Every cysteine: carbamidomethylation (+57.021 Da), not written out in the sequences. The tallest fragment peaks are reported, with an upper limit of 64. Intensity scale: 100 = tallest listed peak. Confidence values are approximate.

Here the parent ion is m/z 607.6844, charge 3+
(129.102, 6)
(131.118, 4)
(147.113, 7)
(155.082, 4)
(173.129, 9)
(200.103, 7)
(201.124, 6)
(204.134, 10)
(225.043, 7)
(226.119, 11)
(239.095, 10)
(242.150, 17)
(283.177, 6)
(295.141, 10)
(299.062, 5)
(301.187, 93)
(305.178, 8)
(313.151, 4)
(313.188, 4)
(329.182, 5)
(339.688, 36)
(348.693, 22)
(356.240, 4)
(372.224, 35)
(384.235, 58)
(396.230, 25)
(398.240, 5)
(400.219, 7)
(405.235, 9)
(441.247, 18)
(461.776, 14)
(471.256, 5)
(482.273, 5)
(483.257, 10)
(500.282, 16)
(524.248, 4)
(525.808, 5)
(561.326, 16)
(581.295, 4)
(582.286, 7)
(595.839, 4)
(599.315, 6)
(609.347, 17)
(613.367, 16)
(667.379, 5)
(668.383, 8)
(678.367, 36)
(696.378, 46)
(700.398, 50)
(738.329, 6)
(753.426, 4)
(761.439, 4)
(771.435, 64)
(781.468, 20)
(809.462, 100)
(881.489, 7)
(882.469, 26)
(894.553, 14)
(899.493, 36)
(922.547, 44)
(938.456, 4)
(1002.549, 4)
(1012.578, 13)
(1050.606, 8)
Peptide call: RVQPQSLLQASLQAPGK (0.99)
Modifications: none
Molecular formula: C79H137N25O24
Explained intensity: 93%
Source protein: Protein STPG3 (STPG3, Q8N7X2)
Position in protein: 211-227
Precursor neutral mass: 1820.031 Da
Stretches of unproven order: R1-Q3, P4-Q5
Explained peaks:
809.462 b7+
301.187 y3+
771.435 y8+
384.235 b3+
700.398 y7+
696.378 b6+
922.547 b8+
339.688 b6-H2O++
678.367 b6-H2O+
899.493 y9+
372.224 y4+
882.469 y9-NH3+
396.230 b7-H2O++
348.693 b6++
781.468 a7+
441.247 y9-H2O++
242.150 internal LQ
609.347 b5+
500.282 y5+
613.367 y6+
561.326 b10++
461.776 b8++
894.553 a8+
1012.578 y10+
226.119 internal QP
483.257 y5-NH3+
204.134 y2+
295.141 internal PQS-H2O
405.235 b7++
173.129 internal SL-CO
1050.606 b9+
305.178 b5++
668.383 a6+
200.103 internal QA
400.219 internal LQAS
147.113 y1+
881.489 y9-H2O+
283.177 y3-H2O+
201.124 internal SL
129.102 y1-H2O+
667.379 internal PQSLLQ
525.808 b9++
329.182 internal QSL
313.151 internal PQS
356.240 a3+
753.426 y8-H2O+
595.839 b11-H2O++
155.082 internal PG
313.188 internal LQA

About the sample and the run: organism=Homo sapiens. The peptide ions were fragmented by HCD.